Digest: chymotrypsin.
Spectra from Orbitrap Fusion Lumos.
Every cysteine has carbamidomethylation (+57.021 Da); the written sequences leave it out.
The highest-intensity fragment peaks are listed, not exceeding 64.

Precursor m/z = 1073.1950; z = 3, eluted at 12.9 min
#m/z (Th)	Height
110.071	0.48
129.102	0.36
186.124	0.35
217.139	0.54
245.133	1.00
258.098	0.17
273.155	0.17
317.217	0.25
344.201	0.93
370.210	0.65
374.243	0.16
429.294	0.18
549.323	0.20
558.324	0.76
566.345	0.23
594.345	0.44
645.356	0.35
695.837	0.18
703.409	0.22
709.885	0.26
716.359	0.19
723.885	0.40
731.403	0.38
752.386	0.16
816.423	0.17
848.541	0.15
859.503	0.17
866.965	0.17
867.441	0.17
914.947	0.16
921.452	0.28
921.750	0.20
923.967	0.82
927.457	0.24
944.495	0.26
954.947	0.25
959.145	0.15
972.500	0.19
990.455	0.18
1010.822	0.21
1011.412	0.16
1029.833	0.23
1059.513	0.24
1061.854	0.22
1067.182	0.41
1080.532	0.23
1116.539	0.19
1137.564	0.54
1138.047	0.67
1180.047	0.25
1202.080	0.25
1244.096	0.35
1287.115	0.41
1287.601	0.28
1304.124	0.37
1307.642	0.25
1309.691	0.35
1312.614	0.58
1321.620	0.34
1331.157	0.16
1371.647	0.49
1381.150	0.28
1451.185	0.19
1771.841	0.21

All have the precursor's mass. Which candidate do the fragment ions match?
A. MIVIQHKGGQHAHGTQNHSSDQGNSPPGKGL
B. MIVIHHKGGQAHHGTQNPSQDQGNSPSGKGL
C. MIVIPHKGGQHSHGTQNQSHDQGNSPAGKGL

The peptide is MIVIHHKGGQAHHGTQNPSQDQGNSPSGKGL (B).

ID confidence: confident
Identified fragments:
b2+	245.13
b3+	344.20
b17++	923.97
y6+	558.32
PSGK internal	370.21
y26++	1312.61
a2+	217.14
b21++	1137.56
y14+	1371.65
immonium H	110.07
b5+	594.35
precursor-H2O+++	1067.18
b24++	1287.12
b13++	723.89
b6+	731.40
y26-NH3++	1304.12
b12+	1309.69
y25++	1244.10
KG internal	186.12
y7+	645.36
b25-H2O++	1321.62
y27++	1381.15
y10+	944.50
y3+	317.22
y19++	954.95
y24++	1180.05
y11+	1059.51
y10-NH3+	927.46
a6+	703.41
y18+	1771.84
b28++	1451.19
b18++	972.50
y9+	816.42
SGK internal	273.16
b7+	859.50
b14++	752.39
b17-H2O++	914.95
y4+	374.24